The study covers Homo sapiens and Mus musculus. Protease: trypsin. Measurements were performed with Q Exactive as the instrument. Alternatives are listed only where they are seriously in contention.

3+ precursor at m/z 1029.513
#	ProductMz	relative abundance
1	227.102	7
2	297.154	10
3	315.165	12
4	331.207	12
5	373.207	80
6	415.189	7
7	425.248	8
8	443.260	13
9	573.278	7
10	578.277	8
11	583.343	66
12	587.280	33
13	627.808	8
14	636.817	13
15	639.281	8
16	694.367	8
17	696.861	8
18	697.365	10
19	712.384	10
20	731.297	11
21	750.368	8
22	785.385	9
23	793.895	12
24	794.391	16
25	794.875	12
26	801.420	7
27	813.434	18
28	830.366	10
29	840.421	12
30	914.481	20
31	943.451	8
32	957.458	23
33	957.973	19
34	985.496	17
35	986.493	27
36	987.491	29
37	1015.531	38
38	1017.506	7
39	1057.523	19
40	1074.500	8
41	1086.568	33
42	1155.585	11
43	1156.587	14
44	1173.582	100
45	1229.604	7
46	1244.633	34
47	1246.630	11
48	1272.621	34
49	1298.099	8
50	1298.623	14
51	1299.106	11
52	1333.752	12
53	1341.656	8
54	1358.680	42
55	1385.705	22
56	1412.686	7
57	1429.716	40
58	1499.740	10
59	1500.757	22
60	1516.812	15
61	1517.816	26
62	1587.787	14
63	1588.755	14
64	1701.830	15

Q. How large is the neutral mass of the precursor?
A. The neutral mass is 3085.517 Da, from (m/z − 1.00728) × 3.

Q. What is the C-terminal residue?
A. The residue is lysine (K).

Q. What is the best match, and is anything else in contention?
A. VGGTKPAGGDFGEVLNSAANASATTTEPLPEK, 99%

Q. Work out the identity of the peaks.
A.
227.102 int. EP
297.154 b4-H2O+
315.165 b4+
373.207 y3+
425.248 b5-H2O+
443.260 b5+
578.277 b13-H2O++
583.343 y5+
587.280 b13++
627.808 b14-H2O++
636.817 b14++
712.384 y6+
750.368 b16++
785.385 b17-NH3++
793.895 b17++
794.391 y16++
813.434 y7+
840.421 b10+
914.481 y8+
987.491 b11+
1015.531 y9+
1086.568 y10+
1155.585 y11-H2O+
1156.587 y11-H2O+ isotope
1244.633 y12+
1272.621 b14+
1341.656 y13-NH3+
1358.680 y13+
1385.705 b15+
1412.686 y14-NH3+
1429.716 y14+
1499.740 b16+
1500.757 y15+
1587.787 y16+
1701.830 y17+